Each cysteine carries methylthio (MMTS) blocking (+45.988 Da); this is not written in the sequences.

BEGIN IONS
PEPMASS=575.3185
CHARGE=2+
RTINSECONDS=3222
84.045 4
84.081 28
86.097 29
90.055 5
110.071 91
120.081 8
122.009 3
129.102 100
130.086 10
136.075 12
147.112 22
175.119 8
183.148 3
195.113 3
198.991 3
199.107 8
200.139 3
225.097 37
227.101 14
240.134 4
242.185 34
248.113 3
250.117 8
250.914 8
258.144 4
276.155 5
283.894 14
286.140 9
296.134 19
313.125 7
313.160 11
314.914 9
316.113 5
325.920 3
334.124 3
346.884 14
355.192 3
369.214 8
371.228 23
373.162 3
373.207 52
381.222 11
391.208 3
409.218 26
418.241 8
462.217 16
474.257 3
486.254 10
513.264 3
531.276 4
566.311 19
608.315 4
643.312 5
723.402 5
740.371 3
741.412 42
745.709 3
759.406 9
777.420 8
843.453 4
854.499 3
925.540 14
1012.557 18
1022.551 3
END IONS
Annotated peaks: 147.112 (y(1) +K), 276.155 (y(2) +E), 373.207 (y(3) +P), 474.257 (y(4) +T), 531.276 (y(5) +G), 741.412 (y(7) +PL), 854.499 (y(8) +I), 925.540 (y(9) +A), 1012.557 (y(10) +S), 225.097 (b(2) +HS), 296.134 (b(3) +A), 409.218 (b(4) +I), 777.420 (b(8)), 129.102 (y(1)-H2O), 130.086 (y(1)-NH3), 258.144 (y(2)-H2O), 355.192 (y(3)-H2O), 513.264 (y(5)-H2O), 723.402 (y(7)-H2O), 391.208 (b(4)-H2O), 759.406 (b(8)-H2O), 381.222 (a(4)), 566.311 (precursor-H2O^2+), 199.107 (int. TP), 227.101 (int. PE), 369.214 (int. SAIP), 84.045 (imm E-H2O), 84.081 (imm K-NH3), 86.097 (imm L/I), 110.071 (imm H)
Top candidate: HSAIPLGTPEK
Confidence in the match: 0.99
Modified residues: none
Elemental formula: C51H84N14O16
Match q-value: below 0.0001
Protein match: Eisosome protein SEG1 (SEG1, Q04279)
Protein positions: 668-678
Organism: Saccharomyces cerevisiae

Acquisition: Species of origin: Saccharomyces cerevisiae. Recorded for this sample: material: whole cell lysate, affinity pulldown eluate; medium: YPD; time: mid-exponential phase. Proteins were cut into peptides with trypsin. Spectrometer: Q Exactive.